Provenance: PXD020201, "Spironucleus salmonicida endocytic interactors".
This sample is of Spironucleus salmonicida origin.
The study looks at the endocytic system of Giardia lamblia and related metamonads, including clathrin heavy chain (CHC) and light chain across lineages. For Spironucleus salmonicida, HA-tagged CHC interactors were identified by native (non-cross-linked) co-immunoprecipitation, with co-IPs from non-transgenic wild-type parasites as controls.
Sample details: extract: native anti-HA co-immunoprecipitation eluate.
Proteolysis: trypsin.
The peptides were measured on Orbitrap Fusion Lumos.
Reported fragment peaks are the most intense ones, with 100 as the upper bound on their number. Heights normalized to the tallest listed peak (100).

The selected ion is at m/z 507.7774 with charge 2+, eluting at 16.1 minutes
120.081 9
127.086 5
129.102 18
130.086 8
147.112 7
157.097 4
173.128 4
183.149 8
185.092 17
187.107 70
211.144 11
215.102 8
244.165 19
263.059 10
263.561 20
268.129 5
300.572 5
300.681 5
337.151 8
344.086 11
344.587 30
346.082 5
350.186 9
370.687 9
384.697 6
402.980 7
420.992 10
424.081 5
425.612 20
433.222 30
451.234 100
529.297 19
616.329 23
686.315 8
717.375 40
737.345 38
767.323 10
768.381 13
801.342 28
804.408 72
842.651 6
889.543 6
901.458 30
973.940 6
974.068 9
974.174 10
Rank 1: LPSTSPSTPK
Confidence: firm
Precursor error: +0.9 ppm; Explained intensity: 48%; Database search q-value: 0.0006; From protein: EF-hand domain-containing protein (SS50377_14016, V6LP63); Position in protein: 1437-1446
Fragment ions: 147.112 (y1), 244.165 (y2), 529.297 (y5), 616.329 (y6), 717.375 (y7), 804.408 (y8), 901.458 (y9), 451.234 (y9 2+), 211.144 (b2), 129.102 (y1-H2O), 130.086 (y1-NH3), 350.186 (y7-H2O 2+), 183.149 (a2), 157.097 (PS-CO internal), 185.092 (PS internal)